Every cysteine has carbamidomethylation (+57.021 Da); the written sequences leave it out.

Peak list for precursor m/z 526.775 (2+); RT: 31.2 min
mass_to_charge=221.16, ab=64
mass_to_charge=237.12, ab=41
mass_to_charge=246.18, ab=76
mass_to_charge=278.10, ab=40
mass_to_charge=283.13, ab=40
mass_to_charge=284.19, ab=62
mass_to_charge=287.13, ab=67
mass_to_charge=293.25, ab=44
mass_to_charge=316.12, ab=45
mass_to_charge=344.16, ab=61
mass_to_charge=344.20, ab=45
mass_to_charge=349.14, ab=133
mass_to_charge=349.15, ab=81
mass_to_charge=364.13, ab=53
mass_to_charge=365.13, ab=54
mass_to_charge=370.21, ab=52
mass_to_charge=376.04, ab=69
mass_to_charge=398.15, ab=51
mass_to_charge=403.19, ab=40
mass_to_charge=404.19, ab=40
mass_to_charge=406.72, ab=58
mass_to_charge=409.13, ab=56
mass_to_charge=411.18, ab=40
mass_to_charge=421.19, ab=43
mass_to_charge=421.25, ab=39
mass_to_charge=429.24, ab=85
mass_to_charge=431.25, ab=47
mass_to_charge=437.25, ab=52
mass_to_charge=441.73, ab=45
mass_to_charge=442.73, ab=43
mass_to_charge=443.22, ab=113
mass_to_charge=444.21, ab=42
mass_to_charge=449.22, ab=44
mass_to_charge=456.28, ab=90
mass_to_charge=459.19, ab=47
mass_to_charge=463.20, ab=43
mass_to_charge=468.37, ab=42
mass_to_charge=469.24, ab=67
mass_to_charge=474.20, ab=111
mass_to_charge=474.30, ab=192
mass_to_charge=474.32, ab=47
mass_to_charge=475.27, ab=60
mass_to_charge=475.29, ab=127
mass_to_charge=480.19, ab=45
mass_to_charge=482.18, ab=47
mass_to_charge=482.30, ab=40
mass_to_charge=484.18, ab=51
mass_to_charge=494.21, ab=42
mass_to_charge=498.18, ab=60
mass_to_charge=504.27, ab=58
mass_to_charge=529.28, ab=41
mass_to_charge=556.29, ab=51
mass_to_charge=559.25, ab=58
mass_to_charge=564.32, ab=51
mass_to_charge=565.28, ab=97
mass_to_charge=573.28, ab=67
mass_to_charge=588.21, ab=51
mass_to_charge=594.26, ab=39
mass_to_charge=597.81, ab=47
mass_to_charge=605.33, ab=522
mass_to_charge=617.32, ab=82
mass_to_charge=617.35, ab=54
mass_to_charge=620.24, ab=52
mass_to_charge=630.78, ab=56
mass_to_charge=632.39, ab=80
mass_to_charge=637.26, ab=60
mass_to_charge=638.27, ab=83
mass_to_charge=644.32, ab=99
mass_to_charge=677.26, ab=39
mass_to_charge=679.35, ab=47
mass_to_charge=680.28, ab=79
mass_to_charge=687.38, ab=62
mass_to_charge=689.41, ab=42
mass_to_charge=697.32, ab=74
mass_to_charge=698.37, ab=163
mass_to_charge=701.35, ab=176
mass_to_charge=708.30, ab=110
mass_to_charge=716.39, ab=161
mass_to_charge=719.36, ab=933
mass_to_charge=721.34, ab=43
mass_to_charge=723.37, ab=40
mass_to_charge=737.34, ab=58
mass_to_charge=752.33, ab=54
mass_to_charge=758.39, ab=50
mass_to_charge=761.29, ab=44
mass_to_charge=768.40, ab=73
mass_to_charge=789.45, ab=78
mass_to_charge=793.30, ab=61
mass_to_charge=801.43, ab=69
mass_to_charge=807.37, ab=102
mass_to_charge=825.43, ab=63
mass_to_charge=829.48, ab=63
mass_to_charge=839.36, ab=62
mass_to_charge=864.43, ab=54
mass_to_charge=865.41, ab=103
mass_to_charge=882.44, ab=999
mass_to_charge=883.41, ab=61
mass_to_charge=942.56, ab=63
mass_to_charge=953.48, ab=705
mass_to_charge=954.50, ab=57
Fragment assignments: 246.18 y2 | 474.30 y4 | 605.33 y5 | 719.36 y6 | 882.44 y7 | 441.73 y7++ | 953.48 y8 | 807.37 b7 | 456.28 y4-H2O | 701.35 y6-H2O | 864.43 y7-H2O | 865.41 y7-NH3 | 349.15 int. AYN | 480.19 int. AYNM
Likeliest peptide: VAYNMLDVK
Probability: 0.99
Chemical formula: C47H77N11O14S
Calculated mass: 1051.5372 Da
Share of listed intensity explained: 44%
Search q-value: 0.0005
Protein match: TonB-dependent receptor protein (CCNA_00224, A0A0H3C698)
Position in protein: 347-355
Observed mass: 1051.535 Da
Order taken from the database: L6-D7, V8-K9

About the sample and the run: Sample: Caulobacter vibrioides NA1000. Sample details: strain: NA1000; medium: PYE. The peptides come from proteins digested with trypsin. Note that the instrument was timsTOF Pro.